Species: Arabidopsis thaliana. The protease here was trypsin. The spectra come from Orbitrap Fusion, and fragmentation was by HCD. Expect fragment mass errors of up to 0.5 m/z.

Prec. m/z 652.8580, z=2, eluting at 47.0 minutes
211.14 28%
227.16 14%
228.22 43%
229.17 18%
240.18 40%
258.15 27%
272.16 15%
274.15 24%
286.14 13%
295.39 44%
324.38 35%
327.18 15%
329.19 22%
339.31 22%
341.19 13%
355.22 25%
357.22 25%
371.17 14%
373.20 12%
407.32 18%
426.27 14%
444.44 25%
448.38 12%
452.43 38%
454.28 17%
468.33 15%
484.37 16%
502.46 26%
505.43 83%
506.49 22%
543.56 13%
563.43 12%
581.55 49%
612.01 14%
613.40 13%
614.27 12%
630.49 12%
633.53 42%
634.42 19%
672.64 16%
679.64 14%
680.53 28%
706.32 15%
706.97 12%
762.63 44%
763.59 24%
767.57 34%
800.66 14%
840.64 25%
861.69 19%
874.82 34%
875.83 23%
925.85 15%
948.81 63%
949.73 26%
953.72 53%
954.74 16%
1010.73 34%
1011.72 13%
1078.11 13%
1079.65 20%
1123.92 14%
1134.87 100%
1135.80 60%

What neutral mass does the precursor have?
1303.701 Da, where the mass equals 2 times (m/z − 1.00728).

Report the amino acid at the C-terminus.
Tyrosine, Y.

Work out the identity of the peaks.
295.39 is y2, 505.43 is y4, 633.53 is y5, 762.63 is y6, 861.69 is y7, 948.81 is y8, 1134.87 is y10, 228.22 is b3, 357.22 is b4, 444.44 is b5, 543.56 is b6, 672.64 is b7, 800.66 is b8, 1010.73 is b10, 1123.92 is b11, 339.31 is b4-18, 426.27 is b5-18, 506.49 is y4 isotope, 634.42 is y5 isotope, 763.59 is y6 isotope, 949.73 is y8 isotope, 1011.72 is b10 isotope, 1135.80 is y10 isotope

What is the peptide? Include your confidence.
{"AVGESVEKPLLY": 0.99}